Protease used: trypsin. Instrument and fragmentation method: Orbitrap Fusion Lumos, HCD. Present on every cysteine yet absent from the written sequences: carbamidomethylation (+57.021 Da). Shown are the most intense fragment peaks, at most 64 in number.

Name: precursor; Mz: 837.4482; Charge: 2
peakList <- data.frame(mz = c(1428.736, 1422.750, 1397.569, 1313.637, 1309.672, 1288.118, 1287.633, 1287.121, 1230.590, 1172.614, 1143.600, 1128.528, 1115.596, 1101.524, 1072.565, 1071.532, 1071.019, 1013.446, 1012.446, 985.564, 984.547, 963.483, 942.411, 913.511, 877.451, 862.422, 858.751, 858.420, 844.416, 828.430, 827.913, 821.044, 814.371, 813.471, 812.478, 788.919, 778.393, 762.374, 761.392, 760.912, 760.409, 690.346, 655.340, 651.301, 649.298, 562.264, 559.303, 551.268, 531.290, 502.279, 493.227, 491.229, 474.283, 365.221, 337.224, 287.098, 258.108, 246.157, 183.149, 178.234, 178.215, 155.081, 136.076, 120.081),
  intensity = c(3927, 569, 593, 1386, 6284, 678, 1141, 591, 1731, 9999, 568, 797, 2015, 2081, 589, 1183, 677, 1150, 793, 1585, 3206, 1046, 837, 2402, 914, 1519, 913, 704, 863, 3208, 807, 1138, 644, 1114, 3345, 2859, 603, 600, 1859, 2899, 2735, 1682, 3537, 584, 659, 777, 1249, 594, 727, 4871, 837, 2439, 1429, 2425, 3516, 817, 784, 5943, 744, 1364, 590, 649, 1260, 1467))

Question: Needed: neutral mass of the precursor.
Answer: It is 1672.882 Da, since (m/z − 1.00728) × 2 gives that value.

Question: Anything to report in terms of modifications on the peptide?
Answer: No reportable modification.

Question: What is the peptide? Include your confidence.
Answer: PGPIHGMATPLAGIDAR - 99%

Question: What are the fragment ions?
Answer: b2+ at 155.081, y2+ at 246.157, a4+ at 337.224, b4+ at 365.221, a5+ at 474.283, b5+ at 502.279, y5+ at 531.290, b6+ at 559.303, y13++ at 655.340, b7+ at 690.346, y15++ at 760.409, y15++ M+1 at 760.912, y16++ at 788.919, b9-H2O+ at 844.416, b9+ at 862.422, y9+ at 913.511, y10+ at 984.547, b11+ at 1072.565, y11+ at 1115.596, b12+ at 1143.600, y12+ at 1172.614, y13+ at 1309.672, y14+ at 1422.750, b15+ at 1428.736